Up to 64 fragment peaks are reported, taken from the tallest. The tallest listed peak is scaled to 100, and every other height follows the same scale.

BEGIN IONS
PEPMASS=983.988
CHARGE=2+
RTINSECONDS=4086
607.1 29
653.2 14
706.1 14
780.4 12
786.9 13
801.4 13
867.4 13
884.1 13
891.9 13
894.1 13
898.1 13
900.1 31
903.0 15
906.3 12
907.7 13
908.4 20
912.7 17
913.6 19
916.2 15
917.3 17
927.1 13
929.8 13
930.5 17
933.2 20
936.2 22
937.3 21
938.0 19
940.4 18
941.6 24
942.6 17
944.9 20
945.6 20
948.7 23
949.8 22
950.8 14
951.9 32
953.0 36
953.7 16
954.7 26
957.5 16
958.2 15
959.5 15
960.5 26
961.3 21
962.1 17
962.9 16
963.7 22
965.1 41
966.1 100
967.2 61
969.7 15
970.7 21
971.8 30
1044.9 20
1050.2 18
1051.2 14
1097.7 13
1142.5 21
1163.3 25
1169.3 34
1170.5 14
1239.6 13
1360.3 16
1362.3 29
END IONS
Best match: IAM[Oxidation]ENTQILC[Carbamidomethyl]AVMLDTK, 0.90
Mods: oxidation on M3 and carbamidomethylation on C10
Formula: C82H143N21O28S3
Bond coverage: 5 of 16
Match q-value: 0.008
Measured neutral mass: 1965.961 Da
Order taken from the database: I1-A2, M3-Q7, L9-A11, M13-K17
What each peak is: {"607.1": "y5", "706.1": "y6", "891.9": "y15++", "917.3": "b8", "1050.2": "y9", "1051.2": "y9 M+1", "1163.3": "y10"}

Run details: The sample was digested using trypsin. How were the ions fragmented? By CID. Low-resolution MS/MS; allow 0.5 m/z on fragment masses.